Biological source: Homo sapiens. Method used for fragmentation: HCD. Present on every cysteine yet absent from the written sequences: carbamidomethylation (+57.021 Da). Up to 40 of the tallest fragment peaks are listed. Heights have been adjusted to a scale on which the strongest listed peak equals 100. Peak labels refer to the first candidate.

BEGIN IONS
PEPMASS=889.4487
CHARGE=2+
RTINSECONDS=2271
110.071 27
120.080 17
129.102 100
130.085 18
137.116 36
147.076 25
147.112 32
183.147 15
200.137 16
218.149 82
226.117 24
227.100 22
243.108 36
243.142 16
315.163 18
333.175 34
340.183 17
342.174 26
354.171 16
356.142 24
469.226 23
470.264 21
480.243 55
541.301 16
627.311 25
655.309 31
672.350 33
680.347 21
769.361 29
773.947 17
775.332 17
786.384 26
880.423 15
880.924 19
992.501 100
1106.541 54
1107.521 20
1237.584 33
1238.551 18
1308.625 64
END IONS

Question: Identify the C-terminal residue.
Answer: Residue: lysine (K).

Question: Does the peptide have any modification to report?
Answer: Negative.

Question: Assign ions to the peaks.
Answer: 147.112 [y1 +K], 218.149 [y2 +A], 333.175 [y3 +D], 480.243 [y4 +F], 680.347 [y6 +TV], 992.501 [y9 +PTN], 1106.541 [y10 +N], 1237.584 [y11 +M], 1308.625 [y12 +A], 243.142 [b2 +KN], 470.264 [b4 +QV], 541.301 [b5 +A], 672.350 [b6 +M], 786.384 [b7 +N], 129.102 [y1-18], 130.085 [y1-17], 200.137 [y2-18], 315.163 [y3-18], 226.117 [b2-17], 354.171 [b3-17], 655.309 [b6-17], 769.361 [b7-17], 880.924 [precursor-17^2], 243.108 [internal-NQ], 342.174 [internal-NQV], 120.080 [F immonium]

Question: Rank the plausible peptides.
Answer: KNQVAMNPTNTVFDAK
Chance of being right: 0.99